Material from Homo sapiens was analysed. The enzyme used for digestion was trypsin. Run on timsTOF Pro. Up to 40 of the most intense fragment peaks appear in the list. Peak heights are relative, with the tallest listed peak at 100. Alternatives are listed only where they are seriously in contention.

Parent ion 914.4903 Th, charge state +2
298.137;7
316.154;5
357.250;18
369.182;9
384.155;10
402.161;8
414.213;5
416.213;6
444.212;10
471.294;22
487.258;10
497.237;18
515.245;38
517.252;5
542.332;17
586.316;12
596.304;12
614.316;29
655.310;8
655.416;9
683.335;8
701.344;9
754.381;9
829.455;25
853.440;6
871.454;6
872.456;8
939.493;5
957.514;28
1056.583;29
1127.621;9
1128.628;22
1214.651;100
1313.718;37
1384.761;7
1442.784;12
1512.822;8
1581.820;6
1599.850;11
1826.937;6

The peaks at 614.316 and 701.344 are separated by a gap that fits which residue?
The match is serine (S): gap 87.028, residue mass 87.032.

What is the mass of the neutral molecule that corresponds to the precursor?
With 1.00728 as the proton mass, (m/z − 1.00728) × 2 = 1826.966 Da.

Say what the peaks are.
y11 at 1214.65; b6 at 515.25; y12 at 1313.72; b7 at 614.32; y9 at 1056.58; y8 at 957.51; y7 at 829.46; y4 at 471.29; y3 at 357.25; b6-H2O at 497.24; y5 at 542.33; a7 at 586.32; b7-H2O at 596.30; y16 at 1599.85; b5 at 444.21; b9-H2O at 754.38; y10 at 1127.62; y6 at 655.42; b8 at 701.34; b4-H2O at 369.18; y15 at 1512.82; b8-H2O at 683.34; b3-H2O at 298.14; y13 at 1384.76; y16-H2O at 1581.82; b10 at 871.45; a5 at 416.21; b10-H2O at 853.44; b3 at 316.15

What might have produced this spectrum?
DLSAGAVSAVQC(pam)IANPIK [very high, 99%]

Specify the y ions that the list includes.
y3, y4, y5, y6, y7, y8, y9, y10, y11, y12, y13, y15 and y16.